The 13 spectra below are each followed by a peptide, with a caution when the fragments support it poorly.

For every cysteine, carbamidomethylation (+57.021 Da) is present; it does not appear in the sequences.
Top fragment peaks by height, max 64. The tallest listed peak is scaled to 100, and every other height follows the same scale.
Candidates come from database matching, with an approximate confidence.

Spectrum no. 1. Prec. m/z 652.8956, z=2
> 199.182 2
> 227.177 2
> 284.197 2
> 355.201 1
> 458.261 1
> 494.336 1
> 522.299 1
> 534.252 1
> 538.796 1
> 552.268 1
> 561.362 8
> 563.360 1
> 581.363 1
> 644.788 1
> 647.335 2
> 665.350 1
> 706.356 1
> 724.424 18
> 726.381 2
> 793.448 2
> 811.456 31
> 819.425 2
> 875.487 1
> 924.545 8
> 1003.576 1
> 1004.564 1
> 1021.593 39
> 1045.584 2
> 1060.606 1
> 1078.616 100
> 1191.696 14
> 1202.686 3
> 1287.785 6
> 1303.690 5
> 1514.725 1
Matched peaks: 561.362 y4, 724.424 y5, 811.456 y6, 924.545 y7, 1021.593 y8, 1078.616 y9, 1191.696 y10, 227.177 b2, 284.197 b3, 494.336 b5, 581.363 b6, 1045.584 b9, 793.448 y6-H2O, 1003.576 y8-H2O, 1004.564 y8-NH3, 1060.606 y9-H2O, 563.360 b6-H2O, 199.182 a2, 552.268 SYSK[hydroxyisobutyryl] internal
Peptide call: ILGPLSYSK[hydroxyisobutyryl]IK
Chance of being right: 90%
Monoisotopic mass: 1303.7751 Da | Species: Mus musculus | Precursor neutral mass: 1303.777 Da | Order taken from the database: S8-K9, I10-K11

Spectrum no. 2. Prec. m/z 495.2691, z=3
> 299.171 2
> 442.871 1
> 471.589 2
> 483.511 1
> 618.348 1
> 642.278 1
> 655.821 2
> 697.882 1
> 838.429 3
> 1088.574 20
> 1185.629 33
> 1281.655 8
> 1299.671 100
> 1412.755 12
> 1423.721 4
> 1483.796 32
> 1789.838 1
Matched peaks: 618.348 y5, 838.429 y7, 1088.574 y9, 1185.629 y10, 1299.671 y11, 1412.755 y12, 471.589 y12³⁺, 299.171 b3, 1281.655 y11-H2O, 697.882 y12-H2O²⁺, 1483.796 prec
Peptide call: ALNPHIGYDK[hydroxyisobutyryl]AAK
Chance of being right: 85%
Monoisotopic mass: 1482.7831 Da | Precursor neutral mass: 1482.785 Da | Termini: one end was not made by the enzyme | Order taken from the database: H5-I6, G7-Y8, D9-K13

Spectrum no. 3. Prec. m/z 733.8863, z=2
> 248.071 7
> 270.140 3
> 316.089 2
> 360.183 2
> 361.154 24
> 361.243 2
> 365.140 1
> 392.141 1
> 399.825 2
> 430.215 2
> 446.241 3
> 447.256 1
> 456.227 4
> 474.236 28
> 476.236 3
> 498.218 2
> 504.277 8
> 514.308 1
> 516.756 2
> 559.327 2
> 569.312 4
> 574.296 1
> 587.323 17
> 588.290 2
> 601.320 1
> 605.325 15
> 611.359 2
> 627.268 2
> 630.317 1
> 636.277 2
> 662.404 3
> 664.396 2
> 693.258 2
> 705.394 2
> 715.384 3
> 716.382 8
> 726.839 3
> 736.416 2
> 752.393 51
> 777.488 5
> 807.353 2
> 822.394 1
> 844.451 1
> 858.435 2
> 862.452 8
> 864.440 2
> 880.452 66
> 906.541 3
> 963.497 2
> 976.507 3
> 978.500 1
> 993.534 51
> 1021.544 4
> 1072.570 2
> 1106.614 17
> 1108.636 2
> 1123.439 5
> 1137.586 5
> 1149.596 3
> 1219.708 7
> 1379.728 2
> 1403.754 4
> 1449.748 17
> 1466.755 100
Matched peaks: 504.277 y3, 605.325 y4, 752.393 y5, 880.452 y6, 993.534 y7, 1106.614 y8, 1219.708 y9, 1379.728 y10, 248.071 b2, 361.154 b3, 474.236 b4, 587.323 b5, 715.384 b6, 862.452 b7, 963.497 b8, 976.507 y7-NH3, 456.227 b4-H2O, 569.312 b5-H2O, 446.241 a4, 559.327 a5
Peptide call: SCLLLQFTDK[hydroxyisobutyryl]R
Chance of being right: 90%
Monoisotopic mass: 1465.7599 Da | Precursor neutral mass: 1465.758 Da | Order taken from the database: D9-R11

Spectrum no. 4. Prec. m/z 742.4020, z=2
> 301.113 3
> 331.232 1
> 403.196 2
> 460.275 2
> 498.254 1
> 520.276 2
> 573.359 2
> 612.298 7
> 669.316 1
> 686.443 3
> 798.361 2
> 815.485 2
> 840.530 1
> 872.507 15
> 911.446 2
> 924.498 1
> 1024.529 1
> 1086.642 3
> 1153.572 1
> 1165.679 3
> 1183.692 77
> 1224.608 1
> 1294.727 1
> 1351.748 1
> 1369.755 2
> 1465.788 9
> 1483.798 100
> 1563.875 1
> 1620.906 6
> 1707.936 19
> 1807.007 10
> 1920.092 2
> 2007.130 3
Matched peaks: 331.232 y3, 460.275 y4, 573.359 y5, 686.443 y6, 815.485 y7, 872.507 y8, 1086.642 y9, 1183.692 y10, 1369.755 y12, 301.113 b4, 612.298 b6, 669.316 b7, 798.361 b8, 911.446 b9, 1024.529 b10, 1153.572 b11, 1224.608 b12, 1165.679 y10-H2O, 1294.727 y11-H2O, 1351.748 y12-H2O, 1483.798 prec, 498.254 GEPK[hydroxyisobutyryl] internal
Peptide call: GGGEPK[hydroxyisobutyryl]GELLEAIK
Chance of being right: 90%
Monoisotopic mass: 1482.7930 Da | Species: Mus musculus | Precursor neutral mass: 1482.789 Da | Order taken from the database: G3-E4, I13-K14

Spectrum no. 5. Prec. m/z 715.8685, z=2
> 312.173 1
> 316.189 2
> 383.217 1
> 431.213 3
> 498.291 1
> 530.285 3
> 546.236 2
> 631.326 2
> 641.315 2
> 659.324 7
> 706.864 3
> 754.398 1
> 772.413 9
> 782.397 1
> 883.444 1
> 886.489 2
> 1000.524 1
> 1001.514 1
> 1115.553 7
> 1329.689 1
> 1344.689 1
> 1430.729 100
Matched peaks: 312.173 y2, 383.217 y3, 530.285 y4, 1000.524 y8, 1115.553 y9, 1329.689 y10, 316.189 b2, 431.213 b3, 546.236 b4, 659.324 b5, 772.413 b6, 641.315 b5-H2O, 754.398 b6-H2O, 883.444 b7-H2O, 706.864 prec-H2O²⁺, 1430.729 prec
Peptide call: TK[hydroxyisobutyryl]DDIIEFAHR
Chance of being right: 90%
Monoisotopic mass: 1429.7201 Da | Species: Mus musculus | Precursor neutral mass: 1429.722 Da | Order taken from the database: H10-R11

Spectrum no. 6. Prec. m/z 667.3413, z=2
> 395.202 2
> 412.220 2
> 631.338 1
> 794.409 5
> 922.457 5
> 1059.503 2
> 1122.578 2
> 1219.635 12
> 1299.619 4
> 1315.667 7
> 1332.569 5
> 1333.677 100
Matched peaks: 631.338 y6, 794.409 y7, 922.457 y8, 1122.578 y9, 1219.635 y10, 412.220 b3, 1059.503 b8, 1333.677 prec
Peptide call: NPK[Lactyl]QYQDLGAK
Chance of being right: 90%
Monoisotopic mass: 1332.6674 Da | Precursor neutral mass: 1332.668 Da | Order taken from the database: Q6-L8, G9-K11

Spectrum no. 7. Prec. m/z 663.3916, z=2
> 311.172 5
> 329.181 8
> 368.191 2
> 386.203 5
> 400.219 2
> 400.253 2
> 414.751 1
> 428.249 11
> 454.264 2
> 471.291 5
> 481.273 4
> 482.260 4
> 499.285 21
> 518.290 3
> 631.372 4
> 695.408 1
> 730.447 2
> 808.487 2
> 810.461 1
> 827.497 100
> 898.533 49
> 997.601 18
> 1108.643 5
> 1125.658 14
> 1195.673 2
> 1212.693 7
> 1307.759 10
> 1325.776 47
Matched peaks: 518.290 y3, 631.372 y4, 730.447 y5, 827.497 y6, 898.533 y7, 997.601 y8, 1125.658 y9, 1212.693 y10, 329.181 b3, 428.249 b4, 499.285 b5, 695.408 b7, 808.487 b8, 810.461 y6-NH3, 1108.643 y9-NH3, 1195.673 y10-NH3, 311.172 b3-H2O, 481.273 b5-H2O, 482.260 b5-NH3, 400.253 a4, 471.291 a5, 1325.776 prec, 386.203 SQVA internal
Peptide call: LSQVAPVLK[hydroxyisobutyryl]ER
Chance of being right: 90%
Monoisotopic mass: 1324.7715 Da | Species: Mus musculus | Precursor neutral mass: 1324.769 Da | Order taken from the database: K9-R11

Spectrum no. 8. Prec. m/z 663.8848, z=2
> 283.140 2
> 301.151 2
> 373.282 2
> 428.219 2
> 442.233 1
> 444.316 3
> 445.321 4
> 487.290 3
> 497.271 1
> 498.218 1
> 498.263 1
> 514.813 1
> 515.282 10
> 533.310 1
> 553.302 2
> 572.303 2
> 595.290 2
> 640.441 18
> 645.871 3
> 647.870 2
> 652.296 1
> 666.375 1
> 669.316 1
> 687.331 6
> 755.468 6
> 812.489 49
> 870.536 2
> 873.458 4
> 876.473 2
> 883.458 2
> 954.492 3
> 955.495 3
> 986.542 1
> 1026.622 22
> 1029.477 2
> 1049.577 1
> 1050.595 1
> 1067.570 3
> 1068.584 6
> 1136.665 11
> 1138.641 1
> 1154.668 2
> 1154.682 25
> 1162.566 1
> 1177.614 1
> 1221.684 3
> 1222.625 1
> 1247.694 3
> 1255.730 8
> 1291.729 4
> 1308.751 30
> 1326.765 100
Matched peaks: 373.282 y3, 444.316 y4, 640.441 y6, 755.468 y7, 812.489 y8, 1026.622 y9, 1154.682 y10, 1255.730 y11, 301.151 b3, 515.282 b4, 572.303 b5, 687.331 b6, 883.458 b8, 442.233 b8²⁺, 954.492 b9, 1067.570 b10, 1136.665 y10-H2O, 283.140 b3-H2O, 497.271 b4-H2O, 498.263 b4-NH3, 669.316 b6-H2O, 487.290 a4, 1326.765 prec, 955.495 b9 iso1
Peptide call: ATQK[hydroxyisobutyryl]GDPVAILK
Chance of being right: 90%
Monoisotopic mass: 1325.7555 Da | Species: Mus musculus | Precursor neutral mass: 1325.755 Da | Order taken from the database: P7-V8, L11-K12

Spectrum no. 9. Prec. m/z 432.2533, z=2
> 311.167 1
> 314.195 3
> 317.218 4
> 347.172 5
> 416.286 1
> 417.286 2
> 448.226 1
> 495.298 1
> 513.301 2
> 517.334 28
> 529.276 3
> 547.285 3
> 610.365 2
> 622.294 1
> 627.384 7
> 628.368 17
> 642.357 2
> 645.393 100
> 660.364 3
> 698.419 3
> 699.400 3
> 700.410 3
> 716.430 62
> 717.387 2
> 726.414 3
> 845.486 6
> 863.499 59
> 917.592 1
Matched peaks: 317.218 y3, 416.286 y4, 517.334 y5, 645.393 y6, 716.430 y7, 347.172 b3, 547.285 b5, 660.364 b6, 717.387 b7, 627.384 y6-H2O, 628.368 y6-NH3, 314.195 y6-H2O²⁺, 698.419 y7-H2O, 699.400 y7-NH3, 529.276 b5-H2O, 642.357 b6-H2O, 863.499 prec
Peptide call: FAQTVIGK
Chance of being right: 99%
Monoisotopic mass: 862.4913 Da | Species: Mus musculus | Precursor neutral mass: 862.492 Da | Order taken from the database: none

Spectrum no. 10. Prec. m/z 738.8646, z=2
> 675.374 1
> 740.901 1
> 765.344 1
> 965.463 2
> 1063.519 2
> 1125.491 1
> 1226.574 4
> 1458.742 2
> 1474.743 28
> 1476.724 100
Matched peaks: 675.374 y5, 1063.519 y8, 1226.574 y9, 1476.724 prec
Peptide call: HIYWSDAK[hydroxyisobutyryl]SQR
Chance of being right: 40%
Precursor neutral mass: 1475.715 Da

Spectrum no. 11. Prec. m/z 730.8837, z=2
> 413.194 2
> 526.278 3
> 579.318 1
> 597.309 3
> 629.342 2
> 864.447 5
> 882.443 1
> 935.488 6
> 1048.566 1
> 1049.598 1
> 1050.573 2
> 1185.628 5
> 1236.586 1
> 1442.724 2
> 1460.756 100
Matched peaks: 579.318 y4, 864.447 y7, 935.488 y8, 1048.566 y9, 1185.628 y10, 413.194 b4, 526.278 b5, 597.309 b6, 882.443 b9, 1460.756 prec
Peptide call: GFAHLAGLDK[hydroxyisobutyryl]MSK
Chance of being right: 40%
Precursor neutral mass: 1459.753 Da

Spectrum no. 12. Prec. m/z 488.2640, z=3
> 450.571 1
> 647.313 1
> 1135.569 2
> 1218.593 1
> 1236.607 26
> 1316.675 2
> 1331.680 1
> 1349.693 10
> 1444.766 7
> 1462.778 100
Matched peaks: 647.313 y5, 1135.569 y8, 1236.607 y9, 1349.693 y10, 450.571 y10³⁺, 1316.675 b10, 1218.593 y9-H2O, 1331.680 y10-H2O, 1462.778 prec
Peptide call: LLTHHK[hydroxyisobutyryl]DHFTK
Chance of being right: 85%
Monoisotopic mass: 1461.7728 Da | Species: Mus musculus | Precursor neutral mass: 1461.770 Da | Order taken from the database: H4-K6, D7-T10

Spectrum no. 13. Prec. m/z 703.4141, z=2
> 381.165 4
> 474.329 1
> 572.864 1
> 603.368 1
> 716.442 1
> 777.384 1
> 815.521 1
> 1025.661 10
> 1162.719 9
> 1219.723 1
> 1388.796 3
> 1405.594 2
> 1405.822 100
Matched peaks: 474.329 y3, 603.368 y4, 716.442 y5, 815.521 y6, 1025.661 y8, 1162.719 y9, 1219.723 y10, 381.165 b3, 572.864 y9-H2O²⁺, 1405.822 prec
Peptide call: WGHPLVIEK[hydroxyisobutyryl]LK
Chance of being right: 85%
Monoisotopic mass: 1404.8129 Da | Species: Mus musculus | Precursor neutral mass: 1404.814 Da | Order taken from the database: P4-L5, K9-K11

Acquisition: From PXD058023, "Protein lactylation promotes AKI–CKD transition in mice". Biological source: Mus musculus. Proteins were digested with trypsin. Which instrument? timsTOF Pro. The peak lists were processed by MaxQuant, which moves fragments of known charge to their 1+ m/z.